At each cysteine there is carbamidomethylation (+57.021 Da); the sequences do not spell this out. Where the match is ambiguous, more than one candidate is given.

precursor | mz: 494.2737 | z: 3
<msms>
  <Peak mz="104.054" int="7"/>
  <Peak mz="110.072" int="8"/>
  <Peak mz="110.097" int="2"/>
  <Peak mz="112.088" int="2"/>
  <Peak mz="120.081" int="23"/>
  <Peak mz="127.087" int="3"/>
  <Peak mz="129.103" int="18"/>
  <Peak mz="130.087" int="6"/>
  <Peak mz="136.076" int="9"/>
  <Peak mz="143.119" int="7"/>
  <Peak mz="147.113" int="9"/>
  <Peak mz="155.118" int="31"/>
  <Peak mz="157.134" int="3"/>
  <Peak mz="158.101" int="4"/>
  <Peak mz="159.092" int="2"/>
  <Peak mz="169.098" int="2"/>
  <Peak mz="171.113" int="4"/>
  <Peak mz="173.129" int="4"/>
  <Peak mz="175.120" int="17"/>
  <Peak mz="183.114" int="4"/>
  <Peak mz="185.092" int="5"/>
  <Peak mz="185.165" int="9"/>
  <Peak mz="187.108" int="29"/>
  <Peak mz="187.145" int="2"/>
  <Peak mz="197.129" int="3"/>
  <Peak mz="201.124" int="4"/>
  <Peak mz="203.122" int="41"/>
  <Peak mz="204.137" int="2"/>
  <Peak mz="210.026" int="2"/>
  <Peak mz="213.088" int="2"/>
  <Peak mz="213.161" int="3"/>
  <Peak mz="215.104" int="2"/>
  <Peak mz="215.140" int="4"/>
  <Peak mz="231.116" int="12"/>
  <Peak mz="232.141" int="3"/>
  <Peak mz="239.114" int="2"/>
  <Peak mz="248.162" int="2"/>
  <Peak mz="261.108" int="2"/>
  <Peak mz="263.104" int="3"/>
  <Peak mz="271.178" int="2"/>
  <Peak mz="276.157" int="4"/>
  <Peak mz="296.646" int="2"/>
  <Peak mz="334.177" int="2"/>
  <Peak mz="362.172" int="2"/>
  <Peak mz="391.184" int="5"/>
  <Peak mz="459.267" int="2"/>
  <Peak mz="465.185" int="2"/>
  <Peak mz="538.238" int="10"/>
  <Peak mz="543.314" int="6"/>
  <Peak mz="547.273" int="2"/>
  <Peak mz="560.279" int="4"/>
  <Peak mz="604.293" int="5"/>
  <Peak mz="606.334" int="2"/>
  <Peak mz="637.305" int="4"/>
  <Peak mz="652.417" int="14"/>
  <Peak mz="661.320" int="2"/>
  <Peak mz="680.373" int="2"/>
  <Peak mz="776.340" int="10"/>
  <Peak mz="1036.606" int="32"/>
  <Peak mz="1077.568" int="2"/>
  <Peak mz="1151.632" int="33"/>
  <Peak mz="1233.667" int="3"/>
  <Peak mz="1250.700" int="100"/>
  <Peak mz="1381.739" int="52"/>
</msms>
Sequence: VMVDNNRPPAVLR - very strong
Modified residues: none | Formula: C63H109N21O18S | Calculated mass: 1479.7980 Da | Cleavages seen: 6 of 12 | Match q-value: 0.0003 | Order taken from the database: N5-R7, P8-L12
Peak labels: 104.054 [immonium M], 112.088 [immonium R-NH3], 143.119 [int AV-CO], 169.098 [int PA], 171.113 [int AV], 175.120 [y1], 185.165 [int VL-CO], 187.108 [int VD-CO], 203.122 [a2], 213.161 [int VL], 215.104 [int VD], 231.116 [b2], 271.178 [y2-NH3], 652.417 [y6], 1036.606 [y9], 1151.632 [y10], 1233.667 [y11-NH3], 1250.700 [y11], 1381.739 [y12]

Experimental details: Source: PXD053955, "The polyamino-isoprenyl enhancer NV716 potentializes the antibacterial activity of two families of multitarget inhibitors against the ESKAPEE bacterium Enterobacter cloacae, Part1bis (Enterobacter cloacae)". The sample was prepared from Enterobacter cloacae. For digestion, trypsin was used. Instrument | Q Exactive Plus. Fragment peaks have been charge-reduced to 1+ wherever their charge could be determined.